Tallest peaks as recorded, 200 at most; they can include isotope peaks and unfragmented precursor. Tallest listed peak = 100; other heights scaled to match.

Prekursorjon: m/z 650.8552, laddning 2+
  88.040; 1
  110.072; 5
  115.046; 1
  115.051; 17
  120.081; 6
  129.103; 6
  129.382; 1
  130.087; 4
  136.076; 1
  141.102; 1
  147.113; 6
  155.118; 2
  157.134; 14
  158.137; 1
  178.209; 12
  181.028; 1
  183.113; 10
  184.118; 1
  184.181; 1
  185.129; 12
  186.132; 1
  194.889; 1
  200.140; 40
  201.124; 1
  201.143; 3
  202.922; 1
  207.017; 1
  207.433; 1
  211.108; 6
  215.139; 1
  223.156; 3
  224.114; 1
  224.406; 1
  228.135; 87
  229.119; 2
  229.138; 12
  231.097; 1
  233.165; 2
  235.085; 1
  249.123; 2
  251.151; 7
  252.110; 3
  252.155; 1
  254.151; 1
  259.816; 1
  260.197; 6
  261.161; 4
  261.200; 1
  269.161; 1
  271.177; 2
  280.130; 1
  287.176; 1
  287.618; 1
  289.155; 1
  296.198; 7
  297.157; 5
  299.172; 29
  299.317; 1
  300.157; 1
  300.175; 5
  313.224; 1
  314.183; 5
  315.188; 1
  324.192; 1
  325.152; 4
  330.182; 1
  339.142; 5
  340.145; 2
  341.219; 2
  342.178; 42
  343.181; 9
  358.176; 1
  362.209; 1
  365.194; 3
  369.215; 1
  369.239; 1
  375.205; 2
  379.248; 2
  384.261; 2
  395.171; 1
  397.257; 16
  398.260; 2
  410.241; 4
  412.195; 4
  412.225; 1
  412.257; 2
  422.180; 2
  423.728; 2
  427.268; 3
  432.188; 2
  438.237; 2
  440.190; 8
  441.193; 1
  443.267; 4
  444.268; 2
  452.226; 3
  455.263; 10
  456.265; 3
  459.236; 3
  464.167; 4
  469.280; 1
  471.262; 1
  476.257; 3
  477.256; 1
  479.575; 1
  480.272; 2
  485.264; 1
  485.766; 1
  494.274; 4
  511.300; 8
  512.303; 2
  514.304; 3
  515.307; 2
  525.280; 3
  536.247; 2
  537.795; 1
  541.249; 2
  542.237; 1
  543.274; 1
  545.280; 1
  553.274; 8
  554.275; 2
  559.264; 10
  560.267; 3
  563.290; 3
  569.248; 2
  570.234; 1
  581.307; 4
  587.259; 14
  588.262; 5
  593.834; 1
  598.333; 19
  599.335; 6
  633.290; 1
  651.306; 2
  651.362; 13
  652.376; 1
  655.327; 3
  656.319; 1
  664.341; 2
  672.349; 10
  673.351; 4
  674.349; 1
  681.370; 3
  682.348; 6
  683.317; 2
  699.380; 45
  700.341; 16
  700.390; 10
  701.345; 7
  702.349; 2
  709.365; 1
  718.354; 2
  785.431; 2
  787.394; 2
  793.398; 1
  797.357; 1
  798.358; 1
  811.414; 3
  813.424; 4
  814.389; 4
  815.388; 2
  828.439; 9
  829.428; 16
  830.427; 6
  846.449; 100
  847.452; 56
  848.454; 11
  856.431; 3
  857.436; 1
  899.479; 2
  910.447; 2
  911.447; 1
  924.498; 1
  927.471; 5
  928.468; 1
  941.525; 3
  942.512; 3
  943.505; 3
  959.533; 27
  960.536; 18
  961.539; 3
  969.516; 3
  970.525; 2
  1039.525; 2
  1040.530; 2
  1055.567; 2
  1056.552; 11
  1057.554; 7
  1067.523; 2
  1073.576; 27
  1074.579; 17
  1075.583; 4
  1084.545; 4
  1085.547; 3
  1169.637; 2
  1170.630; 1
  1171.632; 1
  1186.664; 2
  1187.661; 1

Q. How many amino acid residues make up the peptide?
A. 11 residues.

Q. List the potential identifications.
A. NLNIDKDN(+0.98)IIK
Reliability: 0.90

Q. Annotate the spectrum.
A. 88.040: imm. D | 129.103: y1-18 | 130.087: y1-17 | 147.113: y1 | 200.140: a2 | 201.124: internal ID-28 | 201.143: a2 13C | 211.108: b2-17 | 228.135: b2 | 229.119: internal ID | 229.138: b2 13C | 260.197: y2 | 261.200: y2 13C | 314.183: a3 | 315.188: a3 13C | 325.152: b3-17 | 341.219: internal LNI | 342.178: b3 | 343.181: b3 13C | 423.728: y7^2+ | 427.268: a4 | 438.237: b4-17 | 455.263: b4 | 456.265: b4 13C | 471.262: y8-18^2+ | 480.272: y8^2+ | 553.274: b5-17 | 554.275: b5-17 13C | 593.834: y10^2+ | 681.370: b6-17 | 813.424: b7 | 828.439: y7-18 | 829.428: y7-17 | 830.427: y7-17 13C | 846.449: y7 | 847.452: y7 13C | 848.454: y7 13C2 | 910.447: b8-18 | 911.447: b8-18 13C | 941.525: y8-18 | 942.512: y8-17 | 943.505: y8-17 13C | 959.533: y8 | 960.536: y8 13C | 961.539: y8 13C2 | 1055.567: y9-18 | 1056.552: y9-17 | 1057.554: y9-17 13C | 1073.576: y9 | 1074.579: y9 13C | 1075.583: y9 13C2 | 1169.637: y10-17 | 1170.630: y10-17 13C | 1171.632: y10-17 13C2 | 1186.664: y10 | 1187.661: y10 13C

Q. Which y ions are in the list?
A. y1, y2, y7, y8, y9 and y10.

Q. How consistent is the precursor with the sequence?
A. The deviation from the calculated m/z of 650.8590 is -5.8 ppm.

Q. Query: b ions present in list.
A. b2, b3, b4 and b7.

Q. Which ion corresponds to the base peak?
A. m/z 846.449 represents y7, namely the last 7 residues (DKDNIIK), charge 1+.